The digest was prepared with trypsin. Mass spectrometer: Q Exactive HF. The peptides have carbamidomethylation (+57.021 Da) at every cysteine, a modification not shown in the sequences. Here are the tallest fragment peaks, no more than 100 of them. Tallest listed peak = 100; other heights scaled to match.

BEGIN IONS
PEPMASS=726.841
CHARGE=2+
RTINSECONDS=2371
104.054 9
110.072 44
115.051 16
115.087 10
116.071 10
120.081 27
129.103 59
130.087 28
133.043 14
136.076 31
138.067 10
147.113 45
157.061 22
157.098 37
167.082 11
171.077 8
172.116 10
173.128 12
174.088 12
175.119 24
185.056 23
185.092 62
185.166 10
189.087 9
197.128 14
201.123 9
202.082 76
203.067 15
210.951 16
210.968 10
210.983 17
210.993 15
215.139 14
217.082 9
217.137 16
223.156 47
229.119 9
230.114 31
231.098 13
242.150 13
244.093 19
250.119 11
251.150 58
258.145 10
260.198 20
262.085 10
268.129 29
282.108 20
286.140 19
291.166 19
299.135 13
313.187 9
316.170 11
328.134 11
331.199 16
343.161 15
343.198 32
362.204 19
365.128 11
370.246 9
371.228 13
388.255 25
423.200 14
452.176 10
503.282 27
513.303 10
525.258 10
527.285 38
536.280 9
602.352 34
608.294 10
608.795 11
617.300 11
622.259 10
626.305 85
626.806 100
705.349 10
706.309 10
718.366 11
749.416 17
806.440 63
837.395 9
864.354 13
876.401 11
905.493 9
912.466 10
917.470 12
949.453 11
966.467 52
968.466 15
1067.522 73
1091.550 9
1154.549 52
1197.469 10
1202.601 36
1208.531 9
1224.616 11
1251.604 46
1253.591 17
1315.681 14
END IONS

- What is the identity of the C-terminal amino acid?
  Lysine, K.

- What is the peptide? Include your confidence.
  SNPSTCGFVDQLK
Certainty: 99%

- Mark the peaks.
    120.081 imm F
  129.103 y1-H2O
  130.087 y1-NH3
  133.043 imm C(cam)
  147.113 y1
  174.088 a2
  185.056 b2-NH3
  202.082 b2
  260.198 y2
  268.129 internal PST-H2O
  282.108 b3-NH3
  286.140 internal PST
  299.135 b3
  343.161 internal VDQ
  365.128 internal CGF
  370.246 y3-H2O
  371.228 y3-NH3
  388.255 y3
  503.282 y4
  525.258 y9-H2O(2+)
  602.352 y5
  617.300 y11-H2O(2+)
  626.305 y11(2+)
  626.806 y11(2+) M+1
  749.416 y6
  806.440 y7
  949.453 y8-NH3
  966.467 y8
  1067.522 y9
  1154.549 y10
  1251.604 y11